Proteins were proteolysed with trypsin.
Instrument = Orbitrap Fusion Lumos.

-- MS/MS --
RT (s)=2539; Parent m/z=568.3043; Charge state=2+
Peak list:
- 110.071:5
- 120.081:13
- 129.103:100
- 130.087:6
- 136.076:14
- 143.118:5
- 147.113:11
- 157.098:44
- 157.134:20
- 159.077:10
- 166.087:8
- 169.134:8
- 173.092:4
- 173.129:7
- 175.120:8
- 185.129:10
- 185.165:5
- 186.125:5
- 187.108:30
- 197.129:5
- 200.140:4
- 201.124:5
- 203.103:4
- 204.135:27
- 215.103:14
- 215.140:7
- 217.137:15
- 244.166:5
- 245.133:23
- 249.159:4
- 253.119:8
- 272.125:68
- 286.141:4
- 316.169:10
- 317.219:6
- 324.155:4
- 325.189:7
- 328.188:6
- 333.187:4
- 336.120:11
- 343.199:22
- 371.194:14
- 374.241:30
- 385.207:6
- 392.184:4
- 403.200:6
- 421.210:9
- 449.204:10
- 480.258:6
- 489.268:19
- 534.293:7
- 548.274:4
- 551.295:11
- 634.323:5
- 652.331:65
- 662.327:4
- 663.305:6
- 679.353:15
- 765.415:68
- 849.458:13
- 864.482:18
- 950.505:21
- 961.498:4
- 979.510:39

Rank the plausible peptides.
GVN[Deamidated]VIYDGIGK - confident

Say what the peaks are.
129.10 is a2, 130.09 is y1-NH3, 136.08 is imm(Y), 147.11 is y1, 157.10 is b2, 186.13 is y2-H2O, 187.11 is y2-NH3, 204.14 is y2, 215.10 is int VN[Deamidated], 272.13 is b3, 286.14 is int DGI, 317.22 is y3, 328.19 is int N[Deamidated]VI, 336.12 is int YDG, 343.20 is a4, 371.19 is b4, 374.24 is y4, 392.18 is int IYD, 449.20 is int IYDG, 489.27 is y5, 634.32 is y6-H2O, 652.33 is y6, 765.42 is y7, 864.48 is y8, 961.50 is y9-H2O, 979.51 is y9

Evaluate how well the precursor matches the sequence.
The m/z should be 568.3033 in theory, so the error is +1.7 ppm.

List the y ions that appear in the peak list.
y1, y2, y3, y4, y5, y6, y7, y8 and y9.

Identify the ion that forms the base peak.
The peak at m/z 129.103 is assigned to a2, which represents the first 2 residues (GV), charge 1+, minus CO.

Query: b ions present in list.
b2, b3 and b4.